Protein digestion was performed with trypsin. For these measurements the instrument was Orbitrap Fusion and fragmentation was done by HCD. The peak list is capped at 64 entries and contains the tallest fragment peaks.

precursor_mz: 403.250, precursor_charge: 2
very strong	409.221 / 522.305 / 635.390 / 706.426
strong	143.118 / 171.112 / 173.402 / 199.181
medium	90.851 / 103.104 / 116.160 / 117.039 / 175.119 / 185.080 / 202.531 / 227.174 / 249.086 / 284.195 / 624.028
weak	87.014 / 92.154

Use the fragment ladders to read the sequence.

The precursor, m/z 403.250 with charge state 2+, has neutral mass 804.485 Da.

y-ion series, C-terminus onward, starting at 19.018 (water plus a proton):
y1 175.119: +156.101 = R
y3 409.221: +234.102 = a gap that may be A + Y, or F + S, or H + P (this step gives no order)
y4 522.305: +113.084 = L/I
y5 635.390: +113.085 = L/I
y6 706.426: +71.036 = A
How far from the last y ion to MH+? 99.07 = V

b series from the N-terminal end, starting value H+ (1.007):
b2 171.112: +170.105 = a gap that may be A + V, or G + L/I (this step gives no order)
b3 284.195: +113.083 = L/I

Putting the steps together: VALL<234.102>R. This is not a full sequence. Leu and Ile weigh the same, so both are written L.

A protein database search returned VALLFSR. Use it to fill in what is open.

234.102 Da is FS, whose residues add up to 234.100.
Whole peptide: calculated 804.486 Da, measured 804.485.

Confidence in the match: very strong, 99%
Fragment annotation: 175.119 = y1, 409.221 = y3, 522.305 = y4, 635.390 = y5, 706.426 = y6, 171.112 = b2, 284.195 = b3, 143.118 = a2, 199.181 = internal-LL-CO, 227.174 = internal-LL